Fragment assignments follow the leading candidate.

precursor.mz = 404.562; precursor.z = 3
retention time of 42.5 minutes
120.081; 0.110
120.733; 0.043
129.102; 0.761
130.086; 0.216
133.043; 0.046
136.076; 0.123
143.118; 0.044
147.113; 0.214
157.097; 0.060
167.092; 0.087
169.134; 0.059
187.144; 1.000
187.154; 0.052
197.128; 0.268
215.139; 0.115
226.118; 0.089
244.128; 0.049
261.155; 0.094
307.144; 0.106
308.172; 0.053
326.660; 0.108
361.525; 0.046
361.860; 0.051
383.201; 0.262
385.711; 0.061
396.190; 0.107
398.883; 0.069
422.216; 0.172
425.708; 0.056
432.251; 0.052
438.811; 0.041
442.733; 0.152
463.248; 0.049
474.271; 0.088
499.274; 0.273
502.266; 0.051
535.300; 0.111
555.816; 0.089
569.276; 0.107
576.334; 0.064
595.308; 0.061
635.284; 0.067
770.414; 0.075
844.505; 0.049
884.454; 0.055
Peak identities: y1 (147.113), y2 (261.155), y4 (463.248), y5 (576.334), y6 (770.414), y6++ (385.711), y7 (884.454), y7++ (442.733), y8++ (499.274), y9++ (555.816), b2 (215.139), y1-H2O (129.102), y1-NH3 (130.086), y2-NH3 (244.128), b2-H2O (197.128), a2 (187.144), p-NH3+++ (398.883), int(H[+57.0215]L) (308.172), int(INH[+57.0215]) (422.216), int(LINH[+57.0215]) (535.300)
Leading candidate: TLINH[+57.0215]LTTNK
Assignment confidence: probable
Alternative assignments: nothing close
Modified residues: carbamidomethylation on H5 | Molecular formula: C52H90N16O17 | Bond coverage: 8 of 9 | Protein: Eukaryotic translation initiation factor 3 subunit E (LOC113502235, A0A7E5WFR3) | Taxon: Trichoplusia ni | Neutral mass: 1210.664 Da | Order taken from the database: none

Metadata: Sample source (organism): Trichoplusia ni. Recorded for this sample: strain: High Five cells; material: purified recombinant human UBR4/KCMF1/CALM1 complex with copurified insect proteins; extract: HisTrap affinity and size-exclusion purification. For digestion, trypsin was used. Data were collected with HCD fragmentation on Orbitrap Exploris 480.